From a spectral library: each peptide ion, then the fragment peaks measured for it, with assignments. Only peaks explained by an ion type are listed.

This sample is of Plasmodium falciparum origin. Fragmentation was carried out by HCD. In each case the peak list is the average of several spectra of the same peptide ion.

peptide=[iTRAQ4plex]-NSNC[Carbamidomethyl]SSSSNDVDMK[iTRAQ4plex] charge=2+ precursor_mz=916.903
145.109 | 0.059 <whole tag>
291.214 | 0.350 <y1>
422.255 | 1.000 <y2>
460.228 | 0.208 <b3>
537.282 | 0.186 <y3>
603.231 | 0.047 <b4-NH3>
620.256 | 0.135 <b4>
636.351 | 0.213 <y4>
689.272 | 0.057 <b5-H2O>
707.288 | 0.052 <b5>
751.376 | 0.072 <y5>
907.899 | 0.070 <p-H2O^2>
908.403 | 0.104 <p-H2O^2 13C>
952.449 | 0.107 <y7>
Certainty: very high

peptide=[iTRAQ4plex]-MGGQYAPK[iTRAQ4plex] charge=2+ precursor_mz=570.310
145.109 | 0.070 <whole tag>
276.148 | 0.013 <b1>
291.214 | 0.196 <y1>
370.256 | 0.081 <y2-H2O>
388.267 | 1.000 <y2>
390.192 | 0.052 <b3>
441.293 | 0.030 <y3-H2O>
459.304 | 0.133 <y3>
490.256 | 0.072 <a4>
518.250 | 0.324 <b4>
561.303 | 0.043 <p-H2O^2>
561.797 | 0.092 <p-NH3^2>
622.367 | 0.086 <y4>
653.319 | 0.114 <a5>
681.313 | 0.227 <b5>
724.356 | 0.022 <a6>
733.401 | 0.015 <y5-NH3>
752.350 | 0.175 <b6>
807.445 | 0.019 <y6>
864.469 | 0.113 <y7>
Certainty: very high

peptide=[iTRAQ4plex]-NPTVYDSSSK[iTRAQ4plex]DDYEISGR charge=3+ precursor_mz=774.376
102.055 | 0.123 <imm E>
136.076 | 0.305 <imm Y>
145.109 | 1.000 <whole tag>
158.093 | 0.099 <y1-NH3>
175.120 | 0.298 <y1>
231.158 | 0.228 <a1>
232.142 | 0.085 <y2>
259.153 | 0.795 <b1>
319.174 | 0.125 <y3>
432.258 | 0.194 <y4>
457.256 | 0.098 <b3>
724.366 | 0.467 <y6>
744.362 | 0.525 <y12^2>
801.878 | 0.091 <y13^2>
839.393 | 0.198 <y7>
883.408 | 0.224 <y14^2>
932.941 | 0.166 <y15^2>
954.416 | 0.096 <y8>
983.464 | 0.121 <y16^2>
1023.486 | 0.106 <y17-NH3^2>
1031.993 | 0.531 <y17^2>
Certainty: very high

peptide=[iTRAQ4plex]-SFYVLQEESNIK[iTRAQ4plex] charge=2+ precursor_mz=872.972
136.076 | 0.149 <imm Y>
145.109 | 0.227 <whole tag>
204.146 | 0.055 <a1>
232.141 | 0.131 <b1>
274.188 | 0.044 <y1-NH3>
291.215 | 1.000 <y1>
351.216 | 0.050 <a2>
379.210 | 0.203 <b2>
404.299 | 0.431 <y2>
500.332 | 0.057 <y3-H2O>
501.317 | 0.045 <y3-NH3>
514.278 | 0.716 <a3>
518.342 | 0.180 <y3>
542.273 | 0.916 <b3>
587.360 | 0.036 <y4-H2O>
605.375 | 0.319 <y4>
613.346 | 0.228 <a4>
641.341 | 0.699 <b4>
716.408 | 0.038 <y5-H2O>
734.418 | 0.141 <y5>
754.428 | 0.103 <b5>
863.461 | 0.179 <y6>
865.453 | 0.035 <b6-NH3>
882.483 | 0.062 <b6>
973.509 | 0.035 <y7-H2O>
974.489 | 0.095 <y7-NH3>
991.519 | 0.106 <y7>
1011.518 | 0.034 <b7>
1104.602 | 0.084 <y8>
Certainty: very high

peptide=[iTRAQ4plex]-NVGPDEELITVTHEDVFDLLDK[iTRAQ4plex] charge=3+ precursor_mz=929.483
110.071 | 0.190 <imm H>
127.086 | 0.052 <int. GP-CO>
145.109 | 0.238 <whole tag>
155.081 | 0.038 <int. GP>
173.128 | 0.036 <int. TV-CO>
183.112 | 0.031 <int. TV-H2O>
197.128 | 0.063 <int. IT-H2O>
201.123 | 0.073 <int. TV>
213.087 | 0.075 <int. PD>
215.139 | 0.037 <int. IT>
221.103 | 0.035 <int. TH-H2O>
225.123 | 0.032 <int. EL-H2O>
229.118 | 0.035 <int. DL>
231.156 | 0.050 <a1>
239.113 | 0.084 <int. TH>
243.133 | 0.028 <int. EL>
245.076 | 0.040 <int. DE>
254.150 | 0.029 <int. VGP>
259.152 | 0.235 <b1>
267.108 | 0.050 <int. HE>
270.108 | 0.054 <int. GPD>
274.188 | 0.037 <y1-NH3>
291.215 | 1.000 <y1>
330.225 | 0.063 <a2>
342.129 | 0.049 <int. PDE>
358.220 | 0.096 <b2>
364.125 | 0.051 <int. HED-H2O>
368.156 | 0.046 <int. THE>
382.135 | 0.055 <int. HED>
406.242 | 0.209 <y2>
415.242 | 0.114 <b3>
471.172 | 0.069 <int. PDEE>
481.203 | 0.035 <int. HEDV>
483.183 | 0.070 <int. THED>
519.325 | 0.223 <y3>
584.257 | 0.046 <int. PDEEL>
627.321 | 0.300 <b5>
632.409 | 0.359 <y4>
687.854 | 0.088 <y10^2>
738.379 | 0.055 <y11^2>
747.437 | 0.137 <y5>
756.364 | 0.135 <b6>
838.439 | 0.049 <y13^2>
839.925 | 0.040 <b14^2>
877.479 | 0.071 <y6-NH3>
885.406 | 0.419 <b7>
894.505 | 0.174 <y6>
897.434 | 0.066 <b15^2>
993.575 | 0.089 <y7>
998.490 | 0.252 <b8>
1108.598 | 0.082 <y8>
1111.573 | 0.076 <b9>
Certainty: very high

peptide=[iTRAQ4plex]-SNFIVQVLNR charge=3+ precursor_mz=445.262
145.108 | 0.078 <whole tag>
158.093 | 0.056 <y1-NH3>
175.119 | 0.260 <y1>
185.165 | 0.052 <int. IV-CO>
200.140 | 0.085 <int. VQ-CO>
204.146 | 0.019 <a1>
213.161 | 0.030 <int. IV>
228.135 | 0.195 <int. VQ>
232.142 | 0.074 <b1>
272.136 | 0.180 <y2-NH3>
289.163 | 0.124 <y2>
318.191 | 0.031 <a2>
327.204 | 0.039 <int. VQV>
328.175 | 0.024 <b2-H2O>
341.219 | 0.018 <int. IVQ>
346.186 | 0.425 <b2>
385.221 | 0.081 <y3-NH3>
402.248 | 0.363 <y3>
465.260 | 0.634 <a3>
475.245 | 0.011 <b3-H2O>
484.290 | 0.028 <y4-NH3>
493.255 | 1.000 <b3>
501.317 | 0.333 <y4>
578.345 | 0.070 <a4>
606.340 | 0.261 <b4>
612.349 | 0.159 <y5-NH3>
629.376 | 0.329 <y5>
705.408 | 0.050 <b5>
711.418 | 0.017 <y6-NH3>
728.444 | 0.162 <y6>
833.467 | 0.013 <b6>
Certainty: very high